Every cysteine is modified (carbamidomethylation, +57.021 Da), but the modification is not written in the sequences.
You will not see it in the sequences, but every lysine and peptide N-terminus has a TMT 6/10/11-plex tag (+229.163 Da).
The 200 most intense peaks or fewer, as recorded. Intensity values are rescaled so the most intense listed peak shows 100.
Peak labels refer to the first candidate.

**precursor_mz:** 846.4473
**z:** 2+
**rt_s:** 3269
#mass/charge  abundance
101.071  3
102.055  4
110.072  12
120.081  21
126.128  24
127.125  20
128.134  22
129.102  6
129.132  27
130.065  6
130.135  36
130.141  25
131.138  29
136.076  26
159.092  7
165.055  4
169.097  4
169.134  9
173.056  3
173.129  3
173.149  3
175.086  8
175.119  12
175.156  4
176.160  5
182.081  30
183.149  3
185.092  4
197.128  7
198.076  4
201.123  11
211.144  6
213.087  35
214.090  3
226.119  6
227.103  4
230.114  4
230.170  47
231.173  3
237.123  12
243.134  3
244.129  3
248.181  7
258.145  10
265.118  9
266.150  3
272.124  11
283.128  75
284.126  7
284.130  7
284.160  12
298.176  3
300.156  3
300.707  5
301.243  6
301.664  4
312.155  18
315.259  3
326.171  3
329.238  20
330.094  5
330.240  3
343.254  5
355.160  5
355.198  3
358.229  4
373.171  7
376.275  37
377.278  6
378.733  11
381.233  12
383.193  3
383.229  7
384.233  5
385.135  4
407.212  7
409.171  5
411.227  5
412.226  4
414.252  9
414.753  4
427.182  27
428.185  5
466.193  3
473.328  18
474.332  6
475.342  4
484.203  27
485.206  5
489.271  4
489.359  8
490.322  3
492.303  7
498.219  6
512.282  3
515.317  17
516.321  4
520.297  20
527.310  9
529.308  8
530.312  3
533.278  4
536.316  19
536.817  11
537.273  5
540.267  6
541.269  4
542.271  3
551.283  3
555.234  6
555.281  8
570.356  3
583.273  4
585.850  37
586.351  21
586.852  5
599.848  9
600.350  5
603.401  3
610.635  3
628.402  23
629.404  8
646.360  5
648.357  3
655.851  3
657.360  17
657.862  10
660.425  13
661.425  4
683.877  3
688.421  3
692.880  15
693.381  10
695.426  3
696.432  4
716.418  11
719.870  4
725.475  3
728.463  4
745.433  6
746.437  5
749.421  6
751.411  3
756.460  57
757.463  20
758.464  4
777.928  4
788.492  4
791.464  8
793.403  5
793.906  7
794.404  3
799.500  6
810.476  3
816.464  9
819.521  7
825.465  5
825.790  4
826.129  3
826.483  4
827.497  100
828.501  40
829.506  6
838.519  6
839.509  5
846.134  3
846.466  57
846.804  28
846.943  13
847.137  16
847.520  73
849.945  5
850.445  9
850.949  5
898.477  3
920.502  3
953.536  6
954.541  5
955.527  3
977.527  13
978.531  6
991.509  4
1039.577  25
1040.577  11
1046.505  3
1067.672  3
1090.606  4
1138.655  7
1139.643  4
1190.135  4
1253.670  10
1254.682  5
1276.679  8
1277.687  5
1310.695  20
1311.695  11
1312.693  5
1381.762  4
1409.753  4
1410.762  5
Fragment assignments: 101.07 [Imm-Q], 126.13 [reporter], 127.13 [reporter], 128.13 [reporter], 129.13 [reporter], 130.14 [reporter], 130.14 [reporter], 131.14 [reporter], 136.08 [Imm-Y], 159.09 [Imm-W], 182.08 [y1], 230.17 [tag ion], 231.17 [tag ion isotope], 258.15 [int. GVT], 265.12 [y2-H2O], 272.12 [int. VDG], 283.13 [y2], 284.13 [int. APD], 284.13 [y2 isotope], 301.24 [a1], 312.16 [int. PDV], 329.24 [b1], 330.24 [b1 isotope], 373.17 [int. DGVT], 383.19 [int. APDV], 427.18 [int. PDVD], 428.19 [int. PDVD isotope], 484.20 [int. PDVDG], 485.21 [int. PDVDG isotope], 515.32 [b2], 516.32 [b2 isotope], 583.27 [int. PDVDGV], 628.40 [b3], 629.40 [b3 isotope], 728.46 [a4], 756.46 [b4], 757.46 [b4 isotope], 758.46 [b4 2nd isotope], 799.50 [a5], 810.48 [b5-NH3], 827.50 [b5], 828.50 [b5 isotope], 829.51 [b5 2nd isotope], 1039.58 [b7], 1040.58 [b7 isotope], 1138.66 [b8], 1253.67 [b9], 1254.68 [b9 isotope], 1310.70 [b10], 1311.70 [b10 isotope], 1312.69 [b10 2nd isotope], 1381.76 [a11], 1409.75 [b11], 1410.76 [b11 isotope]
Possible sequences:
#1 VWLQAPDVDGVTY (confidence 0.99)
Molecular formula: C76[13C]4H119N16[15N]O23; Precursor error: +1.8 ppm; Matched intensity: 45%; Source protein: Ribosomal protein uS12 methylthiotransferase RimO (rimO, A0A6P1ZP16); Location: 424-436; Measured neutral mass: 1690.880 Da

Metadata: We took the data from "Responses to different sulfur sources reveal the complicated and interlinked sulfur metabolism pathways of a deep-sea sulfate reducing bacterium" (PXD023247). The sample was sourced from Oceanidesulfovibrio marinus. Recorded for this sample: run type: fraction series; strain: CS1; material: cells. Proteolysis was carried out with trypsin. For these measurements the instrument was Q Exactive Plus and fragmentation was done by HCD.